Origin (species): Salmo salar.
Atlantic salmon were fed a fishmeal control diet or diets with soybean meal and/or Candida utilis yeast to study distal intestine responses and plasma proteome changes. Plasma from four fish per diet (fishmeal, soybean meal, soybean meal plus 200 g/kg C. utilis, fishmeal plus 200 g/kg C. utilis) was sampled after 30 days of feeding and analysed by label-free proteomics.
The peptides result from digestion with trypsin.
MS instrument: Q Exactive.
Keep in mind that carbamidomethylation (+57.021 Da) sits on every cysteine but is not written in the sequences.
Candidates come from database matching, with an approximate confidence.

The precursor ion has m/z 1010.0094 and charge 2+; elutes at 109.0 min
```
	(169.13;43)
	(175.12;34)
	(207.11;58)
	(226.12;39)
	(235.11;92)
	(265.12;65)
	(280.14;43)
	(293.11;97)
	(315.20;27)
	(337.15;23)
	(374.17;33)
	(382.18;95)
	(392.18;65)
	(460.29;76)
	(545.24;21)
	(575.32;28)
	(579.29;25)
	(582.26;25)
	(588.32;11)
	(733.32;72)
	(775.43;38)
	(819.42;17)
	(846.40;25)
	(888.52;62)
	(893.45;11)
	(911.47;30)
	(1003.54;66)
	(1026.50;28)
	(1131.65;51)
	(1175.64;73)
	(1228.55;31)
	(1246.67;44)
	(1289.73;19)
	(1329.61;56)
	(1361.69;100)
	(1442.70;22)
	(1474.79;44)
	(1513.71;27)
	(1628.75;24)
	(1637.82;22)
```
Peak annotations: y12+ = 1361.69, b3+ = 382.18, b2+ = 235.11, y4+ = 460.29, y9+ = 1003.54, YID internal = 392.18, y8+ = 888.52, a2+ = 207.11, y10+ = 1131.65, y13+ = 1474.79, y11+ = 1246.67, y7+ = 775.43, y1+ = 175.12, y5+ = 575.32, b4+ = 545.24, y14++ = 819.42
Sequence: SFFYIDDKDLTVDITAR
Probability correct: 0.99
Modified residues: none
Formula: C92H139N21O30
Monoisotopic mass: 2017.9997 Da
Precursor error: +2.3 ppm
Cleavages seen: 12 of 16
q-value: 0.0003
Protein: Complement C3 (LOC106605128, A0ABM3ETF7)
Residues: 256-272
Organism: Salmo salar
Neutral mass: 2018.004 Da
Residues whose order the peaks leave open: S1-F2, T11-V12, I14-A16